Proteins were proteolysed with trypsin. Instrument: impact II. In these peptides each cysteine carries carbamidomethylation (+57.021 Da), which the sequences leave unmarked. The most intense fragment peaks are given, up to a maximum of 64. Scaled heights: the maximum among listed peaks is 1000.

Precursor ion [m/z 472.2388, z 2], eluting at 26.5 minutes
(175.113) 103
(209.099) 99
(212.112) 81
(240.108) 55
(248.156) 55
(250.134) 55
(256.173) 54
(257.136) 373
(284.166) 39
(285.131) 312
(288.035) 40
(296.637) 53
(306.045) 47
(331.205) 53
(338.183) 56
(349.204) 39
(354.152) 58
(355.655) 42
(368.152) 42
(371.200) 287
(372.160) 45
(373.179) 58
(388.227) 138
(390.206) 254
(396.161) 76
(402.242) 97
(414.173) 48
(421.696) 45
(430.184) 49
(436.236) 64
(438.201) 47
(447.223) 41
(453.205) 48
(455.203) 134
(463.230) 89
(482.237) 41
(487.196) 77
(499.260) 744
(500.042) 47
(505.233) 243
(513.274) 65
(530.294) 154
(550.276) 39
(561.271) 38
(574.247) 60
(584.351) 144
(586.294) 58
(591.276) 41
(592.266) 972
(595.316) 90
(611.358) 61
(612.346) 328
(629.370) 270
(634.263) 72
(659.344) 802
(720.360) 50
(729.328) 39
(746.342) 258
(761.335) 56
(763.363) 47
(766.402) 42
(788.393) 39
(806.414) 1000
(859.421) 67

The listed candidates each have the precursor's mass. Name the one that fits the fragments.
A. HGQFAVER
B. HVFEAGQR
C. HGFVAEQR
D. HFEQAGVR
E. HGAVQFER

D, i.e. HFEQAGVR.

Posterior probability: 0.98
Interpreted peaks: 256.173 -> y2-H2O; 257.136 -> a2; 285.131 -> b2; 331.205 -> y3; 396.161 -> b3-H2O; 402.242 -> y4; 414.173 -> b3; 463.230 -> parent-H2O²⁺; 513.274 -> y5-NH3; 530.294 -> y5; 659.344 -> y6; 788.393 -> y7-H2O; 806.414 -> y7